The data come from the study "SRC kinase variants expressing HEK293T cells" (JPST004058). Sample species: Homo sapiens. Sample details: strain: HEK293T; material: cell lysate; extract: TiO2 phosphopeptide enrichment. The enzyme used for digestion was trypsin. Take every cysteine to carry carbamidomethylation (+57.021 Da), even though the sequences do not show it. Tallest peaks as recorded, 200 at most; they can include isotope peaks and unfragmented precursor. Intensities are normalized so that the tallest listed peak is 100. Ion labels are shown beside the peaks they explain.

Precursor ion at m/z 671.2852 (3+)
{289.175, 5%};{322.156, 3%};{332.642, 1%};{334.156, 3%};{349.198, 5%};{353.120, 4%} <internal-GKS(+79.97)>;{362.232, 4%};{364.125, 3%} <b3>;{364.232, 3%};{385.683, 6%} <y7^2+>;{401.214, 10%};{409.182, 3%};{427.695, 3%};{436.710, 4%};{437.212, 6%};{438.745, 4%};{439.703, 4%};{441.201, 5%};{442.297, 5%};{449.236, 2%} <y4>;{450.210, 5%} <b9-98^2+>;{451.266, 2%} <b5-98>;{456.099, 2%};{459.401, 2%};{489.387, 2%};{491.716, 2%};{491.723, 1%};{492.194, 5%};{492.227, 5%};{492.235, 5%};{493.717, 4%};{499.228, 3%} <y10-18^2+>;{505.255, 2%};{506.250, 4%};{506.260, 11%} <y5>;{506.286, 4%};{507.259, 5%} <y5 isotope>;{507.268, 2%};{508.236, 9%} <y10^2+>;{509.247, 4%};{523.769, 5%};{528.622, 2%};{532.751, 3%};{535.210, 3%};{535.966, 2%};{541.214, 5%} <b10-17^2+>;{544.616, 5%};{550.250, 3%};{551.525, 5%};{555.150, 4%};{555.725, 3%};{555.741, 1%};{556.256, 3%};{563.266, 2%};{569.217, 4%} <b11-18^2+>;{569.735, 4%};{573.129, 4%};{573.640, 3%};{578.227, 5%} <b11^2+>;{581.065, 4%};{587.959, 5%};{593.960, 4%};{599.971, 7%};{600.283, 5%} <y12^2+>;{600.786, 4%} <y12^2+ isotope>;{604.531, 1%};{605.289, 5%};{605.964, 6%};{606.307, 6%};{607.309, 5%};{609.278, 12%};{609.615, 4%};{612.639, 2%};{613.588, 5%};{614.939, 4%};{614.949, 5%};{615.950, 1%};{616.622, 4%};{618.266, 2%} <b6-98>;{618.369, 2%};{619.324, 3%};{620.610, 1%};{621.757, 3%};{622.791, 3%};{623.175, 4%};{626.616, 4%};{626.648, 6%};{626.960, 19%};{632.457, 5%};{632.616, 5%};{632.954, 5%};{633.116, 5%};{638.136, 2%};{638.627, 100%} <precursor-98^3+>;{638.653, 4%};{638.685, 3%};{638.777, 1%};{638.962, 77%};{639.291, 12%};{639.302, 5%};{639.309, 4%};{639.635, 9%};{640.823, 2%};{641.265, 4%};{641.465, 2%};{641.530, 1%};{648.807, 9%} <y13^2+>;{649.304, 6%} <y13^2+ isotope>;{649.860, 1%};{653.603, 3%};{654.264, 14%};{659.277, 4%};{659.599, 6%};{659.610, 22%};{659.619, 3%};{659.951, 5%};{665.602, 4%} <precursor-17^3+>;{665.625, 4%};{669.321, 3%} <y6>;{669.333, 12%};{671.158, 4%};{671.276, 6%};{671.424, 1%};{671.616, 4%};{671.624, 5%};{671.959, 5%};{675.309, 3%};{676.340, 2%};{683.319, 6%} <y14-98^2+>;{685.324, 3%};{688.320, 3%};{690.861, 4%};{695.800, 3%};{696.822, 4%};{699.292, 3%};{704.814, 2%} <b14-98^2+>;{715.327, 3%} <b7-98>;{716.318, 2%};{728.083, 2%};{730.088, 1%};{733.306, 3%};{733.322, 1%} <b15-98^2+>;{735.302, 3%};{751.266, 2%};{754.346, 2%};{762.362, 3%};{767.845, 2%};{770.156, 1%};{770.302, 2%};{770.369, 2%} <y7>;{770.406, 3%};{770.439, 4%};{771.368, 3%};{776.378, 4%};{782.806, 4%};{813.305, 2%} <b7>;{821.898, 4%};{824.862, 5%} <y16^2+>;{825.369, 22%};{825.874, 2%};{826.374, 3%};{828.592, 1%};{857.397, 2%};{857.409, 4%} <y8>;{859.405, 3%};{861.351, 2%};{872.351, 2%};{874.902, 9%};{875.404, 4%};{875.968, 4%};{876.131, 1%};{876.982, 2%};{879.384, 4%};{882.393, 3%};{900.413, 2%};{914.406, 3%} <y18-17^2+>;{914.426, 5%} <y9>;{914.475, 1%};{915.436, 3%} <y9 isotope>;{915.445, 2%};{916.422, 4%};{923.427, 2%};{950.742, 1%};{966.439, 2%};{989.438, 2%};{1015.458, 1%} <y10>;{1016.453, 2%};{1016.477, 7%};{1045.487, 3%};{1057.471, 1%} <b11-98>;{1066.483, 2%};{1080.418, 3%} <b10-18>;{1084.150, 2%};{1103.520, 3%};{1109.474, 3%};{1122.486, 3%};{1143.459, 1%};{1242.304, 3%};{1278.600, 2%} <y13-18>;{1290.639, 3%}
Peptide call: S(+79.97)PVGKS(+79.97)PPSTGSTYGSSQK, probability 0.99
Molecular formula: C78H128N22O36P2
Theoretical neutral mass: 2010.8337 Da
Bond coverage: 10 of 18
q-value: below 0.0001
From protein: Thyroid hormone receptor-associated protein 3 (THRAP3, Q9Y2W1)
Position in protein: 315-333
Species: Homo sapiens